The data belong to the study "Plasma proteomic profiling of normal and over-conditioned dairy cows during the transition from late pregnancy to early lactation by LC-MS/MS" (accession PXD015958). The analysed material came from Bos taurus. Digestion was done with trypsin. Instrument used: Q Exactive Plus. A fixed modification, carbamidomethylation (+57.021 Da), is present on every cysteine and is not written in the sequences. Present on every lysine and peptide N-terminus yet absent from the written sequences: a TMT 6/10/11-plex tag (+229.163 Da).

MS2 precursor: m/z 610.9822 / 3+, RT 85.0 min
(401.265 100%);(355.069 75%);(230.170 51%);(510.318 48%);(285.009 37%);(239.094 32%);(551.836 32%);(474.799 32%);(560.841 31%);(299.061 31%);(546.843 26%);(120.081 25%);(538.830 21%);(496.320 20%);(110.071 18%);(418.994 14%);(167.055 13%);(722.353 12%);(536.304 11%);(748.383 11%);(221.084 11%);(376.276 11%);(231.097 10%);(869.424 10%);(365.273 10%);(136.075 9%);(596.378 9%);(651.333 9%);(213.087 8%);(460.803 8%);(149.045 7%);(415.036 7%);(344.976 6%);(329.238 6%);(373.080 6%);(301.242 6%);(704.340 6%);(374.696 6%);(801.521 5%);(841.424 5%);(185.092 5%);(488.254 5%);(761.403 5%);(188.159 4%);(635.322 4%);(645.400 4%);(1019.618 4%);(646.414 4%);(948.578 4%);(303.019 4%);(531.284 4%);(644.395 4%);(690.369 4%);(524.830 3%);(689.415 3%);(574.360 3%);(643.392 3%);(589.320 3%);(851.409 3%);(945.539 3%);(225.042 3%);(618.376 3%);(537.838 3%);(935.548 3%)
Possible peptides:
  EEFSFLTPDCK - fairly confident, 90%
PTMs: only the fixed ones
Chemical formula: C77[13C]8H129N15[15N]2O25S
Precursor error: -1.5 ppm
Explained intensity: 19%
Bond coverage: 8 of 10
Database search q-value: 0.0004
Order not fixed by the main ion series: E1-E2, L6-T7
Fragment ions:
230.170: intact tag
120.081: imm F
722.353: b4
536.304: y2
748.383: y4
376.276: y1
869.424: b5
651.333: y3
704.340: b4-H2O
374.696: y4 2+
841.424: a5
488.254: b2
635.322: b3
851.409: b5-H2O